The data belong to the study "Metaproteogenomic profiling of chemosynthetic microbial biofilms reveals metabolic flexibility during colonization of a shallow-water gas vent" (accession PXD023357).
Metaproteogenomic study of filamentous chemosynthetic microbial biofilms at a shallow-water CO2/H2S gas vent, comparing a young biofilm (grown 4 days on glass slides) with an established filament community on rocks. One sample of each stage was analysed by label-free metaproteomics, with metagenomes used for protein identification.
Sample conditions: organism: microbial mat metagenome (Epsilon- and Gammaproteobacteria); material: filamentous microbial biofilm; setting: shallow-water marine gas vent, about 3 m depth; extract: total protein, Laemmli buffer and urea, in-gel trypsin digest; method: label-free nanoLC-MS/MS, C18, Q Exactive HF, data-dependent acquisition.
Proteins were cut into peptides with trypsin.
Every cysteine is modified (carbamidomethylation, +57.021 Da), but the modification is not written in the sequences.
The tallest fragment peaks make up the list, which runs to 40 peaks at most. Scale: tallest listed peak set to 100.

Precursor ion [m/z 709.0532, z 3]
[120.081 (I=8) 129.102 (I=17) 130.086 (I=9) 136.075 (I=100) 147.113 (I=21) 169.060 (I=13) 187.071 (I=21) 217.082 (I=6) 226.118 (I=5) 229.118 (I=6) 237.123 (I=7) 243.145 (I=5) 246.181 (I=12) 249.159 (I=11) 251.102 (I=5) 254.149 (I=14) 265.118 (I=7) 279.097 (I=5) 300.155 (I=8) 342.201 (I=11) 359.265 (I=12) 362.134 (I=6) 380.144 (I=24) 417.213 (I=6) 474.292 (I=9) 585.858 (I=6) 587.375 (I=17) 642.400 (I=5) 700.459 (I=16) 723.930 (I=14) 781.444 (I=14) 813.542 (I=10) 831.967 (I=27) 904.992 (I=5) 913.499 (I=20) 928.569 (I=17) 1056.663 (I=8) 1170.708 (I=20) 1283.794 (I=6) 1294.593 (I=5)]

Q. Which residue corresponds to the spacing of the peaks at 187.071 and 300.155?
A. The spacing comes out at 113.084. That corresponds to leucine or isoleucine (L/I), residue mass 113.084.

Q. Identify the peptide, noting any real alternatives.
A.
1. EGIYTDYINKDLLLDIVK 0.99

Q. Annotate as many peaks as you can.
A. y1-H2O 129.102, y1-NH3 130.086, imm Y 136.075, y1 147.113, b2-H2O 169.060, b2 187.071, internal TD 217.082, internal DL 229.118, internal YT-CO 237.123, internal NK 243.145, y2 246.181, internal DY-CO 251.102, internal YT 265.118, internal DY 279.097, b3 300.155, internal DLL 342.201, y3 359.265, internal YTD-H2O 362.134, internal YTD 380.144, y4 474.292, y10++ 585.858, y5 587.375, y11++ 642.400, y6 700.459, y12++ 723.930, y13++ 781.444, y7 813.542, y14++ 831.967, y15-NH3++ 904.992, y15++ 913.499, y8 928.569, y9 1056.663, y10 1170.708, y11 1283.794, b11-H2O 1294.593